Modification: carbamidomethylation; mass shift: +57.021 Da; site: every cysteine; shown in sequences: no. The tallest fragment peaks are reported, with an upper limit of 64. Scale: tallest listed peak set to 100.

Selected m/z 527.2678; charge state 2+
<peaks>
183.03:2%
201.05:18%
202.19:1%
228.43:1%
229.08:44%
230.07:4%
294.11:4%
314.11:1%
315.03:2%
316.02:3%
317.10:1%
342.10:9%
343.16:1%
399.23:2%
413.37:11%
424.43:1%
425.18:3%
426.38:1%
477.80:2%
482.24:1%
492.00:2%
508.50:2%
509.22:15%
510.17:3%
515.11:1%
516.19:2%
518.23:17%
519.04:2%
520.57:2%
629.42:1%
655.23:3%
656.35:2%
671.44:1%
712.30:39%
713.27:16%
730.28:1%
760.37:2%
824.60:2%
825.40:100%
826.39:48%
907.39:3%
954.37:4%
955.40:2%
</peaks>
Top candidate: VEIGETMFK
Estimated confidence: 0.99
Formula: C47H76N10O15S | Monoisotopic mass: 1052.5212 Da | Mass error: -0.2 ppm | Explained intensity: 89% | Observed mass: 1052.521 Da | Stretches of unproven order: E5-T6
Peaks accounted for:
<peaks>
183.03:2% n/a
201.05:18% a2
202.19:1% n/a
228.43:1% n/a
229.08:44% b2
230.07:4% n/a
294.11:4% y2
314.11:1% n/a
315.03:2% n/a
316.02:3% n/a
317.10:1% n/a
342.10:9% b3
343.16:1% n/a
399.23:2% b4
413.37:11% y7 2+
424.43:1% n/a
425.18:3% y3
426.38:1% n/a
477.80:2% y8 2+
482.24:1% n/a
492.00:2% n/a
508.50:2% n/a
509.22:15% y4-NH3
510.17:3% n/a
515.11:1% n/a
516.19:2% n/a
518.23:17% p-H2O 2+
519.04:2% n/a
520.57:2% n/a
629.42:1% n/a
655.23:3% y5
656.35:2% y5 isotope
671.44:1% n/a
712.30:39% y6
713.27:16% y6 isotope
730.28:1% n/a
760.37:2% n/a
824.60:2% n/a
825.40:100% y7
826.39:48% y7 isotope
907.39:3% b8
954.37:4% y8
955.40:2% y8 isotope
</peaks>

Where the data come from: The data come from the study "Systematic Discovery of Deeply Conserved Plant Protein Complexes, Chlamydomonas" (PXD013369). Species sampled: Chlamydomonas reinhardtii. The sample: run type: fraction series; strain: UTEX 2337 (cell wall-less); material: whole cells; extract: nuclear extract (CelLytic PN kit); method: size exclusion fractionation (BioSep-SEC-s4000), Orbitrap Fusion; fraction: 14. The digesting enzyme was trypsin. MS2 resolution: low (0.5 m/z tolerance).